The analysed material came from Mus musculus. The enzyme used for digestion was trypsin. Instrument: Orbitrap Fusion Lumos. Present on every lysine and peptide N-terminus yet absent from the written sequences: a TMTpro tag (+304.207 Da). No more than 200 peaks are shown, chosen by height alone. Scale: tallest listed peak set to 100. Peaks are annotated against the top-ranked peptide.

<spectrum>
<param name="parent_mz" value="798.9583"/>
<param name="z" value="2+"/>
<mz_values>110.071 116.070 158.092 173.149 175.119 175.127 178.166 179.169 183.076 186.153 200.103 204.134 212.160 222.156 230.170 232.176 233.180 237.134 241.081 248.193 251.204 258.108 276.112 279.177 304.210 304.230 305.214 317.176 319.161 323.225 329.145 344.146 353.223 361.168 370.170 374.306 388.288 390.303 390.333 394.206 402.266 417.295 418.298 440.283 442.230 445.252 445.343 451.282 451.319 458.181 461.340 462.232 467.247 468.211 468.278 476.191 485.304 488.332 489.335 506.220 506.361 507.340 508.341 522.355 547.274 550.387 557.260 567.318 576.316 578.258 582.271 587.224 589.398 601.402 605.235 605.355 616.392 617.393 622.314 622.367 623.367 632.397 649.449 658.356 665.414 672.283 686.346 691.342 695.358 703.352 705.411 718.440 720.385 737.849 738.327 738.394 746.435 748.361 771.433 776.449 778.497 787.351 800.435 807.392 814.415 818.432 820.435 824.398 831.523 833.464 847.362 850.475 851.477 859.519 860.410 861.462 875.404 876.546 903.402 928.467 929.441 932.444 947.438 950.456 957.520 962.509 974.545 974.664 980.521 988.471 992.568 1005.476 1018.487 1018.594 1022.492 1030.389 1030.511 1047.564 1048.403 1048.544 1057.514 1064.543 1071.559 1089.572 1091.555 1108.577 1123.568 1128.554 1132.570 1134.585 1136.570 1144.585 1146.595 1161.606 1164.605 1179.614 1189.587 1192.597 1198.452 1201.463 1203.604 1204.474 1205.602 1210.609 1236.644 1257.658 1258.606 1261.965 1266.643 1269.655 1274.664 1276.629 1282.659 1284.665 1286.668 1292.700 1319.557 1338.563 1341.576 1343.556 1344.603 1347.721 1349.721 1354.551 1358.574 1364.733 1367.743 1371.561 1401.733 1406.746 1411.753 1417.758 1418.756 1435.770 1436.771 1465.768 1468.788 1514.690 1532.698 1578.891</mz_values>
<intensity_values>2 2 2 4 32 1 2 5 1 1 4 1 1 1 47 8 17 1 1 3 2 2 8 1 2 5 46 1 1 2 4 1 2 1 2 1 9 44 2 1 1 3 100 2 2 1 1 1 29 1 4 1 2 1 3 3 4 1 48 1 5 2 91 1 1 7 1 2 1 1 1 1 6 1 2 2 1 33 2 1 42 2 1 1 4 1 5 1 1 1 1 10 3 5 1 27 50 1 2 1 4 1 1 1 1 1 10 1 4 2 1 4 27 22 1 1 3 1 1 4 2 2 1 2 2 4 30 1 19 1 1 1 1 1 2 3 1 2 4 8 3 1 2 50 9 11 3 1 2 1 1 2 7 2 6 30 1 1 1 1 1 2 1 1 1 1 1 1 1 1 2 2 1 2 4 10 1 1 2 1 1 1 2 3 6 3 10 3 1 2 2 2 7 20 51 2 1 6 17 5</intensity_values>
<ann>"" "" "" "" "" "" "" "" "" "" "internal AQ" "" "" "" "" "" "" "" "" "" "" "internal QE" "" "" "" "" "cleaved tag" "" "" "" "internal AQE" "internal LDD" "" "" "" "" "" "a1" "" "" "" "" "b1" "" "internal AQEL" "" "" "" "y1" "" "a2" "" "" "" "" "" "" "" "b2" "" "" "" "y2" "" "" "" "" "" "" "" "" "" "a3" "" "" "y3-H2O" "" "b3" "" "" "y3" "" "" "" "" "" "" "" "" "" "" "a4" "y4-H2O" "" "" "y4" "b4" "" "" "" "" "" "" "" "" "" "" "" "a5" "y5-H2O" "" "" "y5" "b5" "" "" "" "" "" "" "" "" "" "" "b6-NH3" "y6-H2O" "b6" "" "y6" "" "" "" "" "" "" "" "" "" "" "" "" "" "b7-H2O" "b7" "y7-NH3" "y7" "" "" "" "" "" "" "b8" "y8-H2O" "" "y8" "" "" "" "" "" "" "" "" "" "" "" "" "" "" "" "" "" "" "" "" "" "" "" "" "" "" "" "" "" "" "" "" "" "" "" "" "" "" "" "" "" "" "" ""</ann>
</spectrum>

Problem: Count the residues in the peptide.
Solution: The peptide is 9 residues long.

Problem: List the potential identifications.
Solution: LAQELDDGK (prob. 0.99)

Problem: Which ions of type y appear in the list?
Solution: y1, y2, y3, y4, y5, y6, y7 and y8.

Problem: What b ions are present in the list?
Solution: b1, b2, b3, b4, b5, b6, b7 and b8.

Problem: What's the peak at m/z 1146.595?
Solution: That peak, m/z 1146.595, is b8: the first 8 residues (LAQELDDG), charge 1+.